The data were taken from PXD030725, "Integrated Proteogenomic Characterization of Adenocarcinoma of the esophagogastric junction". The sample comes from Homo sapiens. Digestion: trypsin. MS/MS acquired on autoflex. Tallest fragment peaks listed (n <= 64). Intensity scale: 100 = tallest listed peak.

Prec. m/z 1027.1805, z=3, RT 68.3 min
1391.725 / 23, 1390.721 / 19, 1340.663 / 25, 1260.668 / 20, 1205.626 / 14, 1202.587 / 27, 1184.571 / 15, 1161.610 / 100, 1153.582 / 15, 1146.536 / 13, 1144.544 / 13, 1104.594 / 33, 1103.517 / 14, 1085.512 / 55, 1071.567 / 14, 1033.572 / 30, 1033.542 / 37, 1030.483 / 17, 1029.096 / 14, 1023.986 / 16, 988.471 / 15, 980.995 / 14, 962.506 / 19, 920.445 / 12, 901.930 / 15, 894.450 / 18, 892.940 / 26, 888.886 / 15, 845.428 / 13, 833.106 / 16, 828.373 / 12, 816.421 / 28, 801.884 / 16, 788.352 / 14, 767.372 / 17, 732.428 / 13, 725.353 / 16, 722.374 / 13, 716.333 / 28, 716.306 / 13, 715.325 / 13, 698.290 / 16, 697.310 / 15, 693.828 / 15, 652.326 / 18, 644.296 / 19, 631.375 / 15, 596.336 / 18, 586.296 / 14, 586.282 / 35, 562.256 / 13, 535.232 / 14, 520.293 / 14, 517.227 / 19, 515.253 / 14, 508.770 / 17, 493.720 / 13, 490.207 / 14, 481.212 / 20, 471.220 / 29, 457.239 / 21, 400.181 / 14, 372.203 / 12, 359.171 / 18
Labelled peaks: y5 631.375, y6 +T 732.428, y8 +ET 962.506, y9 +A 1033.542, y10 +A 1104.594, y11 +G 1161.610, y12 +V 1260.668, b4 457.239, b5 +E 586.282, b6 +E 715.325, b10 1103.517, b11 +V 1202.587, y9-NH3 2+ 508.770, y14-NH3 2+ 722.374, b6-H2O 697.310, b6-NH3 698.290, b10-H2O 1085.512, b11-H2O 1184.571
Peptide candidates:
1. SQQIEESTTVVTTQSAEVGAAETTLTELR [0.90]
Modifications: none; Formula: C127H215N35O53; Precursor error: -0.3 ppm; From protein: Keratin, type I cytoskeletal 18 (KRT18, P05783); Species: Homo sapiens; Measured neutral mass: 3078.520 Da; Termini: one end was not made by the enzyme; Residues the ladder does not order: S1-I4, S7-V10, T12-E17, E22-T23, L25-R29